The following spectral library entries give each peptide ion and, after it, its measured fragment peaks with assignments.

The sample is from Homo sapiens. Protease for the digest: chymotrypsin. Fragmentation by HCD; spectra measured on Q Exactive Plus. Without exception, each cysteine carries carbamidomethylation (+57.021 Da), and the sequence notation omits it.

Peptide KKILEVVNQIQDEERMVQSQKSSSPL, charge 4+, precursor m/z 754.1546
add_peak(101.071, 13) (imm Q) | add_peak(102.772, 7) | add_peak(102.827, 6) | add_peak(129.102, 22) (b2++) | add_peak(132.077, 9)
add_peak(171.149, 8) | add_peak(226.082, 7) | add_peak(229.154, 100) (y2) | add_peak(243.108, 24) (internal NQ) | add_peak(243.134, 7) (internal LE)
add_peak(257.197, 9) (b2) | add_peak(316.186, 8) (y3) | add_peak(342.241, 8) | add_peak(370.281, 9) (b3) | add_peak(372.187, 6)
add_peak(390.198, 9) (internal KSSS) | add_peak(391.777, 10) | add_peak(405.775, 6) (b7++) | add_peak(462.797, 12) (b8++) | add_peak(471.309, 23)
add_peak(483.365, 9) (b4) | add_peak(512.828, 7) | add_peak(518.317, 12) (b9-NH3++) | add_peak(526.826, 47) (b9++) | add_peak(560.857, 18)
add_peak(569.370, 17) | add_peak(574.857, 6) (b10-NH3++) | add_peak(583.370, 17) (b10++) | add_peak(605.288, 11) | add_peak(611.294, 8)
add_peak(612.407, 18) (b5) | add_peak(618.346, 12) (y6) | add_peak(711.475, 37) (b6) | add_peak(738.875, 9) (y13++) | add_peak(793.353, 6)
add_peak(801.862, 8) | add_peak(802.357, 10) | add_peak(803.394, 15) (y14++) | add_peak(810.543, 34) (b7) | add_peak(810.863, 11)
add_peak(833.434, 15) (y8) | add_peak(860.910, 47) (y15++) | add_peak(888.382, 9) | add_peak(915.934, 20) (y16-H2O++) | add_peak(916.430, 51) (y16-NH3++)
add_peak(918.132, 7) | add_peak(924.597, 16) | add_peak(924.940, 99) (y16++) | add_peak(929.152, 6) (b24+++) | add_peak(961.494, 9) (y9)
add_peak(981.481, 41) (y17++) | add_peak(1016.443, 7) | add_peak(1027.060, 8) (b17++) | add_peak(1035.617, 7) (b9-NH3) | add_peak(1036.997, 9) (y18-NH3++)
add_peak(1045.514, 7) (y18++) | add_peak(1052.645, 28) (b9) | add_peak(1091.086, 6) (b18++) | add_peak(1091.589, 9) (b18++ 13C) | add_peak(1102.534, 13) (y19++)
add_peak(1103.515, 11) | add_peak(1165.728, 7) (b10) | add_peak(1199.137, 8) | add_peak(1231.543, 7)
P(correct): 99%

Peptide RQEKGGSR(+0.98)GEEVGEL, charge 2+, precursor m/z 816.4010
add_peak(129.102, 16) | add_peak(159.077, 5) | add_peak(178.053, 11) | add_peak(187.071, 23) | add_peak(210.025, 27)
add_peak(243.134, 10) (y2-H2O) | add_peak(285.167, 6) (b2) | add_peak(286.138, 6) (internal EVG) | add_peak(316.114, 8) (internal GEE) | add_peak(318.166, 5) (y3)
add_peak(414.209, 13) (b3) | add_peak(415.177, 7) | add_peak(417.233, 8) (y4) | add_peak(429.232, 5) | add_peak(535.255, 5) (b10-NH3++)
add_peak(542.305, 14) (b4) | add_peak(543.768, 5) (b10++) | add_peak(586.785, 12) | add_peak(590.769, 9) | add_peak(591.274, 13)
add_peak(594.296, 6) | add_peak(599.299, 10) | add_peak(599.776, 18) (b11-NH3++) | add_peak(601.250, 5) | add_peak(608.289, 24) (b11++)
add_peak(622.324, 6) | add_peak(627.320, 7) | add_peak(628.294, 5) | add_peak(635.315, 13) | add_peak(636.319, 25)
add_peak(640.302, 8) | add_peak(643.828, 12) | add_peak(649.310, 28) (b12-NH3++) | add_peak(656.333, 5) | add_peak(657.824, 23) (b12++)
add_peak(658.355, 14) | add_peak(658.870, 14) | add_peak(664.828, 8) | add_peak(668.816, 5) | add_peak(677.821, 10) (b13-NH3++)
add_peak(686.331, 6) (b13++) | add_peak(688.330, 25) | add_peak(697.386, 9) | add_peak(697.627, 9) | add_peak(715.353, 6)
add_peak(728.347, 7) | add_peak(729.351, 26) (y14-H2O++) | add_peak(732.343, 6) (y7) | add_peak(733.337, 7) | add_peak(737.358, 5)
add_peak(742.340, 21) (b14-NH3++) | add_peak(750.855, 23) (b14++) | add_peak(759.853, 6) | add_peak(771.875, 7) | add_peak(785.891, 15)
add_peak(786.395, 18) | add_peak(794.898, 100) | add_peak(798.879, 8) | add_peak(807.393, 14) (precursor-H2O++) | add_peak(807.888, 49) (precursor-NH3++)
add_peak(857.457, 27) | add_peak(900.458, 7) (b8) | add_peak(1086.517, 7) | add_peak(1215.576, 9) (b11)
P(correct): 90%

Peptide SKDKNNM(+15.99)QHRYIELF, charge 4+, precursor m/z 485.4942
add_peak(102.055, 5) (imm E) | add_peak(103.054, 4) | add_peak(120.081, 100) (imm F) | add_peak(129.102, 37) | add_peak(130.086, 4)
add_peak(131.049, 2) | add_peak(132.102, 3) | add_peak(136.076, 7) (imm Y) | add_peak(149.060, 3) | add_peak(166.086, 69) (y1)
add_peak(175.107, 3) | add_peak(182.081, 4) | add_peak(201.124, 20) | add_peak(216.134, 6) (b2) | add_peak(223.108, 3)
add_peak(229.119, 6) | add_peak(229.155, 7) | add_peak(243.132, 3) (internal IE) | add_peak(279.171, 3) (y2) | add_peak(310.175, 3)
add_peak(331.161, 3) (b3) | add_peak(402.283, 3) | add_peak(408.953, 3) | add_peak(419.205, 3) (b10+++) | add_peak(464.227, 6)
add_peak(473.558, 7) (b11+++) | add_peak(480.590, 3) | add_peak(492.818, 4) | add_peak(501.921, 12) | add_peak(511.253, 9) (b12+++)
add_peak(532.936, 7) | add_peak(533.267, 8) | add_peak(544.935, 6) | add_peak(548.336, 3) | add_peak(548.594, 4)
add_peak(554.267, 27) (b13+++) | add_peak(557.344, 4) | add_peak(570.964, 2) | add_peak(576.627, 4) | add_peak(591.959, 3) (b14+++)
add_peak(602.270, 3) | add_peak(605.372, 2) | add_peak(613.883, 12) | add_peak(627.335, 7) | add_peak(628.302, 3) (b10++)
add_peak(629.405, 4) | add_peak(644.812, 2) | add_peak(658.813, 3) | add_peak(677.840, 3) | add_peak(678.360, 2)
add_peak(691.335, 5) | add_peak(699.356, 2) | add_peak(709.835, 6) (b11++) | add_peak(723.331, 9) | add_peak(734.377, 3)
add_peak(766.373, 6) (b12++) | add_peak(779.876, 3) | add_peak(790.391, 3) | add_peak(798.897, 13) | add_peak(816.902, 2)
add_peak(822.386, 3) (b13-NH3++) | add_peak(822.878, 3) | add_peak(830.895, 19) (b13++) | add_peak(856.538, 3)
P(correct): 98%

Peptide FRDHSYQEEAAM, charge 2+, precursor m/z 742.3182
add_peak(101.071, 6) (imm Q) | add_peak(102.055, 7) (imm E) | add_peak(104.053, 7) (imm M) | add_peak(110.072, 7) (imm H) | add_peak(120.081, 8) (imm F)
add_peak(129.102, 18) | add_peak(133.032, 7) | add_peak(136.076, 9) (imm Y) | add_peak(143.081, 5) (internal AA) | add_peak(150.058, 46) (y1)
add_peak(167.019, 7) | add_peak(178.053, 15) | add_peak(201.087, 8) (internal EA) | add_peak(210.025, 39) | add_peak(221.095, 25) (y2)
add_peak(241.082, 7) (internal EE-H2O) | add_peak(252.109, 13) | add_peak(258.108, 7) (internal QE) | add_peak(259.091, 5) (internal EE) | add_peak(287.149, 14) (b2-NH3)
add_peak(292.129, 10) (y3) | add_peak(299.062, 8) | add_peak(304.176, 16) (b2) | add_peak(312.119, 11) (internal EEA-H2O) | add_peak(322.187, 11)
add_peak(330.129, 14) (internal EEA) | add_peak(365.192, 11) | add_peak(387.150, 8) (internal QEE) | add_peak(389.685, 6) | add_peak(412.196, 9)
add_peak(419.203, 35) (b3) | add_peak(453.713, 7) | add_peak(458.704, 8) (b7-H2O++) | add_peak(467.711, 38) (b7++) | add_peak(518.235, 8)
add_peak(523.227, 10) (b8-H2O++) | add_peak(523.725, 10) (b8-H2O++ 13C) | add_peak(532.232, 58) (b8++) | add_peak(556.263, 28) (b4) | add_peak(574.251, 8)
add_peak(579.233, 6) | add_peak(582.756, 16) | add_peak(587.749, 17) (b9-H2O++) | add_peak(588.245, 21) (b9-NH3++) | add_peak(596.754, 100) (b9++)
add_peak(609.762, 8) | add_peak(614.756, 8) | add_peak(618.276, 9) | add_peak(623.258, 19) | add_peak(623.764, 26) (b10-NH3++)
add_peak(632.272, 74) (b10++) | add_peak(643.297, 12) (b5) | add_peak(658.783, 8) (b11-H2O++) | add_peak(659.285, 10) (b11-H2O++ 13C) | add_peak(667.792, 20) (b11++)
add_peak(724.383, 8) | add_peak(725.374, 6) | add_peak(750.361, 13) | add_peak(778.359, 8) (a6) | add_peak(806.356, 27) (b6)
add_peak(934.416, 19) (b7) | add_peak(1063.457, 11) (b8) | add_peak(1192.503, 13) (b9) | add_peak(1263.538, 8) (b10)
P(correct): 99%

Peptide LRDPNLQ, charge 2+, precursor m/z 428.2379
add_peak(101.071, 9) (imm Q) | add_peak(102.055, 7) | add_peak(110.072, 3) | add_peak(120.081, 5) | add_peak(129.066, 1) (y1-H2O)
add_peak(129.102, 3) | add_peak(130.050, 69) (y1-NH3) | add_peak(136.075, 3) | add_peak(147.076, 94) (y1) | add_peak(178.053, 2)
add_peak(182.081, 2) | add_peak(193.097, 2) | add_peak(200.139, 1) | add_peak(212.103, 4) (internal PN) | add_peak(217.100, 8)
add_peak(243.134, 4) (y2-NH3) | add_peak(253.165, 12) (b2-NH3) | add_peak(260.160, 17) (y2) | add_peak(270.192, 9) (b2) | add_peak(276.150, 6)
add_peak(280.166, 2) | add_peak(284.664, 2) | add_peak(288.203, 3) | add_peak(298.661, 10) (b5++) | add_peak(313.235, 2)
add_peak(318.696, 1) | add_peak(325.187, 2) (internal PNL) | add_peak(327.130, 2) (internal DPN) | add_peak(332.692, 51) | add_peak(341.205, 5)
add_peak(346.689, 7) (b6-NH3++) | add_peak(355.202, 6) (b6++) | add_peak(355.699, 1) | add_peak(368.193, 2) (b3-NH3) | add_peak(374.704, 2)
add_peak(385.219, 27) (b3) | add_peak(395.192, 3) | add_peak(397.215, 2) | add_peak(410.718, 2) | add_peak(411.211, 3)
add_peak(419.725, 4) (precursor-NH3++) | add_peak(453.281, 1) | add_peak(454.234, 1) | add_peak(471.257, 1) (y4) | add_peak(482.276, 5) (b4)
add_peak(483.228, 1) (internal RDPN) | add_peak(499.300, 4) | add_peak(525.313, 2) | add_peak(551.295, 5) | add_peak(561.276, 1)
add_peak(568.319, 12) (a5) | add_peak(579.290, 5) (b5-NH3) | add_peak(595.326, 2) | add_peak(596.315, 100) (b5) | add_peak(624.312, 1)
add_peak(664.377, 2) | add_peak(681.282, 1) | add_peak(681.404, 74) (a6) | add_peak(691.385, 6) (b6-H2O) | add_peak(692.378, 5) (b6-NH3)
add_peak(709.398, 46) (b6) | add_peak(709.526, 2) | add_peak(725.354, 2) (y6-NH3) | add_peak(742.381, 1) (y6)
P(correct): 99%